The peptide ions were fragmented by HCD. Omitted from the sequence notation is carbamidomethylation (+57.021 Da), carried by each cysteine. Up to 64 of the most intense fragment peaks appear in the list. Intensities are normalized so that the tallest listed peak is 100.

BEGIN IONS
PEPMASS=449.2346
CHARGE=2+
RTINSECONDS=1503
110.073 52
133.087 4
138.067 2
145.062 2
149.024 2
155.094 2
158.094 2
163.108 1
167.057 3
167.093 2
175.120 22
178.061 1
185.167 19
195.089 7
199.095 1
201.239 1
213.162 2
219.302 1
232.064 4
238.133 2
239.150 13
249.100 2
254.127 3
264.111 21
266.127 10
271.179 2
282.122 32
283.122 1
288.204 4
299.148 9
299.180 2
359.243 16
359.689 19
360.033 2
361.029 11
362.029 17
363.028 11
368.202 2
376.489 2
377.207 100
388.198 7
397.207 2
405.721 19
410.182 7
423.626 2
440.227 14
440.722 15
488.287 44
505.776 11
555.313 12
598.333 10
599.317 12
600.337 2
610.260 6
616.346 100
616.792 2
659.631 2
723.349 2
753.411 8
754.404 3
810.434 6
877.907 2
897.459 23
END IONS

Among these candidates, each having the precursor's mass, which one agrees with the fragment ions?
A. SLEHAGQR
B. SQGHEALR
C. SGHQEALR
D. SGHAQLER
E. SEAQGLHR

The answer is C. Compare the matched b and y ions: 4 for A, 9 for B, 14 for C, 9 for D and 4 for E.

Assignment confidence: 0.99
Interpreted peaks: 377.207 [y6^2], 616.346 [y5], 110.073 [immonium H], 488.287 [y4], 282.122 [b3], 897.459 [prec], 175.120 [y1], 264.111 [b3-H2O], 405.721 [y7^2], 359.243 [y3], 440.722 [prec-NH3^2], 440.227 [prec-H2O^2], 599.317 [y5-NH3], 598.333 [y5-H2O], 266.127 [HQ internal], 753.411 [y6], 410.182 [b4], 195.089 [GH internal], 610.260 [b6], 810.434 [y7], 288.204 [y2], 254.127 [a3], 723.349 [b7], 158.094 [y1-NH3], 167.093 [GH-CO internal], 271.179 [y2-NH3], 238.133 [HQ-CO internal], 397.207 [y7-NH3^2], 368.202 [y6-H2O^2], 145.062 [b2]